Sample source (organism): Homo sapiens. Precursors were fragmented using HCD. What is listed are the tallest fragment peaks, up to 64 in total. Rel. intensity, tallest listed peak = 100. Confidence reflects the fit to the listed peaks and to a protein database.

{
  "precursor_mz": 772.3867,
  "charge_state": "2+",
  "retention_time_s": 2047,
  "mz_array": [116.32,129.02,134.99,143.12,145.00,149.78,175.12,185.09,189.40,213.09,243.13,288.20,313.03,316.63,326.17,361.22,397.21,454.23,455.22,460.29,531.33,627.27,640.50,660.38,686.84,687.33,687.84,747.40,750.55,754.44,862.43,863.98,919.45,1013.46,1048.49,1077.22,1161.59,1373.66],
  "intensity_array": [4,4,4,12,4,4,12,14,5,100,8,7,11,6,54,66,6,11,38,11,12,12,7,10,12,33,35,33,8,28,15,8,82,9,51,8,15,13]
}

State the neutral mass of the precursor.
Neutral mass: 1542.759 Da; formula: (m/z − 1.00728) × 2.

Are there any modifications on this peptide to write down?
Yes, modified as follows: deamidation on Q6.

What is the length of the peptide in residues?
The peptide is 15 residues long.

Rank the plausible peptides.
  AVPDIQ[Deamidated]GDSEAVSVR [99%]

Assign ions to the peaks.
143.12 a2, 175.12 y1, 185.09 int(PD-CO), 213.09 int(PD), 326.17 int(PDI), 361.22 y3, 455.22 int(PDIQ[Deamidated]), 460.29 y4, 531.33 y5, 627.27 int(PDIQ[Deamidated]GD), 660.38 y6, 687.33 y13^2+, 687.84 y13^2+ M+1, 747.40 y7, 862.43 y8, 919.45 y9, 1013.46 b10, 1048.49 y10, 1161.59 y11, 1373.66 y13

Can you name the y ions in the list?
y1, y3, y4, y5, y6, y7, y8, y9, y10, y11 and y13.

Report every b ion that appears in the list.
b10.

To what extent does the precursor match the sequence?
Calculated m/z 772.3836 implies an error of +4.1 ppm.

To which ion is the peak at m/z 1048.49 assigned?
What appears at m/z 1048.49 is y10, namely the last 10 residues (QGDSEAVSVR), charge 1+.